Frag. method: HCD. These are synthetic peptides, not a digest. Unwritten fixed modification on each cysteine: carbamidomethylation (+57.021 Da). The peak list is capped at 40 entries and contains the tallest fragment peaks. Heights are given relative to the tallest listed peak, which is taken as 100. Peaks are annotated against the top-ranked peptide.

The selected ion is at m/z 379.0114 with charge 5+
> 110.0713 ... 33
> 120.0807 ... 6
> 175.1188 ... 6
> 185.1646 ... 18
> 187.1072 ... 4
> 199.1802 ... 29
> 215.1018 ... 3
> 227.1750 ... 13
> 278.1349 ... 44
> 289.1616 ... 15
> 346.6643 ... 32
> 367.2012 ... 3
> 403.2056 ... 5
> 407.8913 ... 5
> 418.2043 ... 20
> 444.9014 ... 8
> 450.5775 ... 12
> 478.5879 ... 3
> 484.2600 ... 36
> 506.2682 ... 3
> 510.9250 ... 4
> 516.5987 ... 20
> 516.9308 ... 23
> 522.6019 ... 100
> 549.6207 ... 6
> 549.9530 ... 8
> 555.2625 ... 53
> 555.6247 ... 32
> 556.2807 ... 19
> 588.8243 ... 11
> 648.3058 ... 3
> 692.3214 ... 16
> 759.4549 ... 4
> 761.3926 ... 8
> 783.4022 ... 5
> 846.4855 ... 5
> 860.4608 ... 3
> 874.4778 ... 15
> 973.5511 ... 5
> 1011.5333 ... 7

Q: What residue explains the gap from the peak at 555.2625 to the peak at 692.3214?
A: Difference 137.0589, in line with histidine (H) (residue mass 137.0589).

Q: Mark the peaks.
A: 175.1188 is y1 +R | 289.1616 is y2 +N | 418.2043 is y3 +E | 555.2625 is y4 +H | 278.1349 is y4++ | 692.3214 is y5 +H | 346.6643 is y5++ | 403.2056 is y6++ +I | 407.8913 is y9+++ +RFL | 450.5775 is y10+++ +Q | 484.2600 is y11+++ +T | 783.4022 is y12++ +D | 522.6019 is y12+++ | 555.6247 is y13+++ +V | 227.1750 is b2 +LL | 973.5511 is b8 | 199.1802 is a2 | 187.1072 is int. VD-CO | 215.1018 is int. VD | 110.0713 is immonium H | 120.0807 is immonium F

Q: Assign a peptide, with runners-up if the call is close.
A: LLVDTQRFLIHHENR, probability 99%

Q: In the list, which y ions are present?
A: y1, y2, y3, y4, y5, y6, y9, y10, y11, y12 and y13.